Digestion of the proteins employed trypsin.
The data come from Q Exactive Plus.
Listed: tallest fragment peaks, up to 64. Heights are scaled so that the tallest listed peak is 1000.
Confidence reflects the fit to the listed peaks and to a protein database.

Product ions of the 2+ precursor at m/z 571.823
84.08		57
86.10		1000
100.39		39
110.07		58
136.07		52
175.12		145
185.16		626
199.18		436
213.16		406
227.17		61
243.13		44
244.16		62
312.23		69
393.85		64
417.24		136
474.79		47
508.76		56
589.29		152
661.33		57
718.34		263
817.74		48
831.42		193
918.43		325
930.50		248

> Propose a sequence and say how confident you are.
LVVIEGDLER - 0.99

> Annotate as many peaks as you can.
immonium L/I (86.10) | y1 (175.12) | a2 (185.16) | b2 (213.16) | IE internal (243.13) | b3 (312.23) | y3 (417.24) | y5 (589.29) | y6 (718.34) | y7 (831.42) | y8 (930.50)

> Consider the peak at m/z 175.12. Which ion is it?
m/z 175.12 is identified as y1, representing the last residue (R), charge 1+.

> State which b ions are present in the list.
b2 and b3.

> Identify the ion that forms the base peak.
m/z 86.10: immonium L/I, the immonium ion of leucine or isoleucine.